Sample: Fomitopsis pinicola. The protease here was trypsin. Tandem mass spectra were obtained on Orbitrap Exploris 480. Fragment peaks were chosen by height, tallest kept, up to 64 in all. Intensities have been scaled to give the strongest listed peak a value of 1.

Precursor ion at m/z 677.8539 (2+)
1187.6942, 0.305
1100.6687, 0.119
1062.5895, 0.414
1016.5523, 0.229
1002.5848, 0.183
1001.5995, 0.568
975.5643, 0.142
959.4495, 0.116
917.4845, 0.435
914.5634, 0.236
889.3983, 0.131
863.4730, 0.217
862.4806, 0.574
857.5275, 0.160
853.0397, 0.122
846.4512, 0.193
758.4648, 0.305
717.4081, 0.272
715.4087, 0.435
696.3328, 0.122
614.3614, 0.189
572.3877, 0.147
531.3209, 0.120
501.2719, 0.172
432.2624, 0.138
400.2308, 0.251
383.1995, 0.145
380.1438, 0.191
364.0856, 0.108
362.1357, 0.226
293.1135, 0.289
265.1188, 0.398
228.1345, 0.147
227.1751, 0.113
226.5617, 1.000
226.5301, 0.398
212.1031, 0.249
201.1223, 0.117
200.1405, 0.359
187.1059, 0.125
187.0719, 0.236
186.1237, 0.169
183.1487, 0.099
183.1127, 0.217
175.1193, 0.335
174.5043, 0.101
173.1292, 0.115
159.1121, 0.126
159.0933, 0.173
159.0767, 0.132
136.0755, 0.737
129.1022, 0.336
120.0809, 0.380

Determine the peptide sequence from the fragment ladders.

The 2+ precursor ion, m/z 677.8539, has neutral mass 1353.693 Da.

For the y series, read from the C-terminus and start from water plus a proton (19.018):
y1 175.1193: +156.1015 = R
y3 400.2308: +225.1115 = possibly P + Q
y4 501.2719: +101.0411 = T
y5 614.3614: +113.0895 = L/I
y6 715.4087: +101.0473 = T
y7 862.4806: +147.0719 = F
y8 975.5643: +113.0837 = L/I
y9 1062.5895: +87.0252 = S
Last y ion to whole peptide (MH+): 292.11 = possibly E + Y

With a proton (1.007) as the starting point, the b ladder from the N-terminus reads:
b2 293.1135: +292.1062 = possibly E + Y
b3 380.1438: +87.0303 = S

What the steps support is [292.1062]SLFTLT[225.1115]R; they leave the rest open. L = Leu or Ile.

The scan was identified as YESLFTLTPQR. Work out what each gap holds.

- YE: calculated 292.106, observed 292.1062
- PQ: calculated 225.111, observed 225.1115
Total: 1353.693 Da calculated, 1353.693 Da from the precursor.

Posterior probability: 0.99
Peak annotations: y1 (175.1193), y3 (400.2308), y4 (501.2719), y5 (614.3614), y6 (715.4087), y7 (862.4806), y8 (975.5643), y9 (1062.5895), b2 (293.1135), b3 (380.1438), y3-NH3 (383.1995), b3-H2O (362.1357), a2 (265.1188), imm F (120.0809), imm Y (136.0755)
Another precursor seems to contribute: QVGEAASAMSVSGVWGVIKR (3+), giving b2 (228.1345), y5 (572.3877), y6 (758.4648), y8 (914.5634), y11 (1187.6942)